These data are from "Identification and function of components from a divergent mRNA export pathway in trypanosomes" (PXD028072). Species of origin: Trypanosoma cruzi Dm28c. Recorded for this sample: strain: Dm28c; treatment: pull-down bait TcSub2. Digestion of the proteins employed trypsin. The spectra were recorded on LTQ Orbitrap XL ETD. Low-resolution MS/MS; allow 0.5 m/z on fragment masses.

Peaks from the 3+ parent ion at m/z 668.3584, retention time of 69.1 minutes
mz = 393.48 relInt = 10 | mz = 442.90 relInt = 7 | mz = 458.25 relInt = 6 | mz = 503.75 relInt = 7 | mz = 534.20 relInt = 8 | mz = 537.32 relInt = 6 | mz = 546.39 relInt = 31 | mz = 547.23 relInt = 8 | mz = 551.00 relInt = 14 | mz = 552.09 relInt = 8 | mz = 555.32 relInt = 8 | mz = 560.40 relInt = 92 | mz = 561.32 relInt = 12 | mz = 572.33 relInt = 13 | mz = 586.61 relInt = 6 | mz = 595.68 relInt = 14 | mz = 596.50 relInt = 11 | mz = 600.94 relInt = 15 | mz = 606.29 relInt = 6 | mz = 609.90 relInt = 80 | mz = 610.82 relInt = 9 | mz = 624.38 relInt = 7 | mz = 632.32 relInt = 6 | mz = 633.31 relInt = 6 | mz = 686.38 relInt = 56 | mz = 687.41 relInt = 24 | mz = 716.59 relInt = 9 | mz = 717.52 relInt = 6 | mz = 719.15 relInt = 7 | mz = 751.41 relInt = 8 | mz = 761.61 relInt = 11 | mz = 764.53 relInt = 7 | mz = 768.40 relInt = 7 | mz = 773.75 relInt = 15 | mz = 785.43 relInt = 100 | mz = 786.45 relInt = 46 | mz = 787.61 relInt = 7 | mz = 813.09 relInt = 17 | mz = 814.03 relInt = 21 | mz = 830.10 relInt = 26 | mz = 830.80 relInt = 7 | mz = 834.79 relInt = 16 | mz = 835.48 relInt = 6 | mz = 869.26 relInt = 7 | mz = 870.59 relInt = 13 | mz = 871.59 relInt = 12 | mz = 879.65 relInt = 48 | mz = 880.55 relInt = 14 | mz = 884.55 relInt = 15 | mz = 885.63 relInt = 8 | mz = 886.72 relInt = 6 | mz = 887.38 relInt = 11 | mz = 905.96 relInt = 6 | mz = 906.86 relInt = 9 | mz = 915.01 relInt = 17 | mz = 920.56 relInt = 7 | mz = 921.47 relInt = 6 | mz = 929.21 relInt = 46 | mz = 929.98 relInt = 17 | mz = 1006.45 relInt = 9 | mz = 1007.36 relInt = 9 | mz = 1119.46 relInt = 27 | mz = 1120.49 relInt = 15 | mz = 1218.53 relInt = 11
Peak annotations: y7 785.43; b10++ 560.40; b11++ 609.90; y6 686.38; b16++ 879.65; b17++ 929.21; y7 13C 786.45; b10 1119.46; b15++ 830.10; y6 13C 687.41; y15++ 834.79; b11-H2O++ 600.94; b14++ 773.75; b10 13C 1120.49; y8 884.55; b16-H2O++ 870.59; y5 572.33; b11 1218.53; y7++ 393.48; b9 1006.45; b13++ 716.59; y8 13C 885.63; y7-NH3 768.40; b9++ 503.75; y8++ 442.90; y4 458.25
Putative peptide: DGYFSHLGELVVNNIVVK, 99%
PTMs: none; Formula: C92H143N23O27; Monoisotopic mass: 2002.0524 Da; Bond coverage: 10 of 17; Neutral mass: 2002.053 Da; Stretches of unproven order: D1-Y3, F4-E9